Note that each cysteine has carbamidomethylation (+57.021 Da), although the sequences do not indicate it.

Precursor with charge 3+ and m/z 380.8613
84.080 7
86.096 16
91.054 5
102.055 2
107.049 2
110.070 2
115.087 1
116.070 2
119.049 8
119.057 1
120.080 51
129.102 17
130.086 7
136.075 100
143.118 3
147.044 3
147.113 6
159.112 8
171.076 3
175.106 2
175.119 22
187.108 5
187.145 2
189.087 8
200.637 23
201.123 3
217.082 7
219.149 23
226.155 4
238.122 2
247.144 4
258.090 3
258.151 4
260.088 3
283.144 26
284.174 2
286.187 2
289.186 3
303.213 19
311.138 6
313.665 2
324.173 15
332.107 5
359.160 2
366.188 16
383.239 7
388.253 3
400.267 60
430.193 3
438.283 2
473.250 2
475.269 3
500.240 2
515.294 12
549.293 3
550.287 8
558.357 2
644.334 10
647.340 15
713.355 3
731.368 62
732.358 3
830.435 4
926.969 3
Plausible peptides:
1. YFVSEDPKR (firm)
Modified residues: none; Theoretical neutral mass: 1139.5611 Da; Intensity explained: 76%; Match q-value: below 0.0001; Order not fixed by the main ion series: Y1-F2
Ion assignments: 175.12: y1, 303.21: y2, 400.27: y3, 200.64: y3^2, 515.29: y4, 258.15: y4^2, 644.33: y5, 731.37: y6, 366.19: y6^2, 830.44: y7, 311.14: b2, 286.19: y2-17, 383.24: y3-17, 313.67: y5-18^2, 713.36: y6-18, 283.14: a2, 159.11: internal-VS-28, 187.11: internal-VS, 189.09: internal-SE-28, 217.08: internal-SE, 219.15: internal-FV-28, 226.16: internal-PK, 247.14: internal-FV, 332.11: internal-SED, 84.08: immonium K-17, 102.06: immonium E, 120.08: immonium F, 136.08: immonium Y

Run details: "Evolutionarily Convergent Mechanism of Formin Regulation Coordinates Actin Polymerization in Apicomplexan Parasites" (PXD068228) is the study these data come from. The sample material stems from Toxoplasma gondii ME49. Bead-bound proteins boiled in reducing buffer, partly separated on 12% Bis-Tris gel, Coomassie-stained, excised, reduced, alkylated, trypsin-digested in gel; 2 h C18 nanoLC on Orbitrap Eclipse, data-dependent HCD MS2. The sample: strain: ME49; extract: in-gel tryptic digest. The peptides come from proteins digested with trypsin. Data were collected on Orbitrap Eclipse.